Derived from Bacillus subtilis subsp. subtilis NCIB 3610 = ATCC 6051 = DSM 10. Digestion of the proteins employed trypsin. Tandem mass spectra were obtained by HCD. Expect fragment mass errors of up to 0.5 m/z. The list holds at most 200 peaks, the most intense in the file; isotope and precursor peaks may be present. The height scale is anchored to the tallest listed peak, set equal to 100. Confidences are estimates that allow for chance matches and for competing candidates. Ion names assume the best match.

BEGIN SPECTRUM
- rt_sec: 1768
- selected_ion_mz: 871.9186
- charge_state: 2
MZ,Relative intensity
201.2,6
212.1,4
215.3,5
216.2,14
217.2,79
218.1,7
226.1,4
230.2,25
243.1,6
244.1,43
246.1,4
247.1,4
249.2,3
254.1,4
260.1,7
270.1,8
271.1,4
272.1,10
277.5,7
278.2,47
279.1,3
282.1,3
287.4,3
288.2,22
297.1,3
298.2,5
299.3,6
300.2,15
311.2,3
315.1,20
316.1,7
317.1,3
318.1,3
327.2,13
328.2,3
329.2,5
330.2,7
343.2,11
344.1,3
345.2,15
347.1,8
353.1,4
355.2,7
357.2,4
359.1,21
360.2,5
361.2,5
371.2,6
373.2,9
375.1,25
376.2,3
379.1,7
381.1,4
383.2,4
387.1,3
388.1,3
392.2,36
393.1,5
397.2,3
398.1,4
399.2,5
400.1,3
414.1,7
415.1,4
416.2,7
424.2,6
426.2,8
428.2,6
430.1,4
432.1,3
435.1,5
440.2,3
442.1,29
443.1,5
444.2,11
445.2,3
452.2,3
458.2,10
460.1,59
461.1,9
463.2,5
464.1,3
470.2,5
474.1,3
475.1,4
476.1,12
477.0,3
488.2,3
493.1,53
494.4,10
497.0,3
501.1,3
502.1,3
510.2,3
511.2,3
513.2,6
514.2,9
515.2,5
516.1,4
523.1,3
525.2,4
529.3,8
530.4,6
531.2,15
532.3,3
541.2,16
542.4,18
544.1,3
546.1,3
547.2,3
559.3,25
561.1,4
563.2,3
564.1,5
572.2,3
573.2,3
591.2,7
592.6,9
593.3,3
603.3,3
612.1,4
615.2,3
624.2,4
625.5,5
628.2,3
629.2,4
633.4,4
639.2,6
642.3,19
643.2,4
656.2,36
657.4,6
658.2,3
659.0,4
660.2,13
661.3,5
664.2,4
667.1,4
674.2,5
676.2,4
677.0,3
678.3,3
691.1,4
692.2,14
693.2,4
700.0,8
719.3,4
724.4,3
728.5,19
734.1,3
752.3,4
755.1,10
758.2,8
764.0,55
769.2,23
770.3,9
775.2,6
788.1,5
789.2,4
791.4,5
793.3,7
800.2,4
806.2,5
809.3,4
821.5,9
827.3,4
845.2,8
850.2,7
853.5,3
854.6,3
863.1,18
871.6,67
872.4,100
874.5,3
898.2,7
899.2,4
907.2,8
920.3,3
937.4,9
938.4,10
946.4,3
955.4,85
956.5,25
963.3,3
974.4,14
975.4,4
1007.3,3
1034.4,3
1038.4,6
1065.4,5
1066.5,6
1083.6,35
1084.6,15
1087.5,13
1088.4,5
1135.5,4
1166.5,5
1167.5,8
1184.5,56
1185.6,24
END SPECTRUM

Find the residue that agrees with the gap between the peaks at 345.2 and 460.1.
The gap is 114.9, which matches aspartate (D), residue mass 115.0.

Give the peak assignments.
m/z 278.2: y2
m/z 392.2: y3
m/z 493.1: y4
m/z 656.2: y5
m/z 769.2: y6
m/z 955.4: y8
m/z 1083.6: y9
m/z 542.4: y9++
m/z 1184.5: y10
m/z 700.0: y12++
m/z 728.5: y13++
m/z 764.0: y14++
m/z 821.5: y15++
m/z 217.2: b2
m/z 288.2: b3
m/z 345.2: b4
m/z 460.1: b5
m/z 559.3: b6
m/z 660.2: b7
m/z 974.4: b10
m/z 1087.5: b11
m/z 375.1: y3-NH3
m/z 937.4: y8-H2O
m/z 938.4: y8-NH3
m/z 1066.5: y9-NH3
m/z 1166.5: y10-H2O
m/z 1167.5: y10-NH3
m/z 270.1: b3-H2O
m/z 327.2: b4-H2O
m/z 442.1: b5-H2O
m/z 541.2: b6-H2O
m/z 531.2: a6
m/z 642.3: b7-H2O or y11++
m/z 863.1: parent-H2O++
m/z 376.2: y3-NH3 isotope
m/z 393.1: y3 isotope
m/z 443.1: b5-H2O isotope
m/z 461.1: b5 isotope
m/z 657.4: y5 isotope
m/z 661.3: b7 isotope
m/z 956.5: y8 isotope
m/z 975.4: b10 isotope
m/z 1084.6: y9 isotope
m/z 1088.4: b11 isotope
m/z 1185.6: y10 isotope

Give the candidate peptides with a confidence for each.
#1 TDAGDVTKGELYTNMK - almost certain

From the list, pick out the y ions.
y2, y3, y4, y5, y6, y8, y9, y10, y12, y13, y14 and y15.

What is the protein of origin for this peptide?
Foldase protein PrsA (prsA, P24327), residues 31 to 46.